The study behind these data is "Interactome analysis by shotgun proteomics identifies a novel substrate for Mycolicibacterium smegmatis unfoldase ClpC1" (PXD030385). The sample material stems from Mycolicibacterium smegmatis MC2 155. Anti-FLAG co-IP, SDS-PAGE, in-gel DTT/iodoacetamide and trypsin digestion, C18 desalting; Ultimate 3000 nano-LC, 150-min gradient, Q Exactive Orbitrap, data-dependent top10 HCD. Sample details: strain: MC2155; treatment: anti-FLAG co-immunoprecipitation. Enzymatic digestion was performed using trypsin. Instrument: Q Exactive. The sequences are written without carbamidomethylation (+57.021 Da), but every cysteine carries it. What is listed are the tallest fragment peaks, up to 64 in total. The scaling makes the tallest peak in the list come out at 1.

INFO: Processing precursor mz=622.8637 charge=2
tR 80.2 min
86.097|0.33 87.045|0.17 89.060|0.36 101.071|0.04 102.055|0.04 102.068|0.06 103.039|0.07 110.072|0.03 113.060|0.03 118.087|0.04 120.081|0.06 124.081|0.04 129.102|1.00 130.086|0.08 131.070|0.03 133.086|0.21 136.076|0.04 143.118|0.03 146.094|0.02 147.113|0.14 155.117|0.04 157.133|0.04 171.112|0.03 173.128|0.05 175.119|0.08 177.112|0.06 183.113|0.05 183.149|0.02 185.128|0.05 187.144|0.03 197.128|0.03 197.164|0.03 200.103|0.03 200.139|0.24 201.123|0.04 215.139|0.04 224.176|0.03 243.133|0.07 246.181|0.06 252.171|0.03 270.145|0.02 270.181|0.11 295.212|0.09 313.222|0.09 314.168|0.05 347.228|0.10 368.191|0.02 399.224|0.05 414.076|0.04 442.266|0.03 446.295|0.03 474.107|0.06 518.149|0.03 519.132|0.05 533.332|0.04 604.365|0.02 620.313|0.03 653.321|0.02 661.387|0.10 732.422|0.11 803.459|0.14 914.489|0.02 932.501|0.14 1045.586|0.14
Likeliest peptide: AKLEAAGASVTVK (confidence 99%)
Modifications: none | Formula: C54H97N15O18 | Theoretical neutral mass: 1243.7136 Da | Bond coverage: 11 of 12 | Taxon: Mycolicibacterium smegmatis | Order not shown by the fragments: A1-K2
Fragment annotation: [(86.097, "immonium L/I"), (102.055, "immonium E"), (129.102, "y1-H2O"), (130.086, "y1-NH3"), (147.113, "y1"), (183.113, "b2-NH3"), (200.103, "internal-AAG"), (200.139, "b2"), (246.181, "y2"), (295.212, "b3-H2O"), (313.222, "b3"), (314.168, "internal-LEA"), (347.228, "y3"), (442.266, "b4"), (446.295, "y4"), (533.332, "y5"), (604.365, "y6"), (661.387, "y7"), (732.422, "y8"), (803.459, "y9"), (914.489, "y10-H2O"), (932.501, "y10"), (1045.586, "y11")]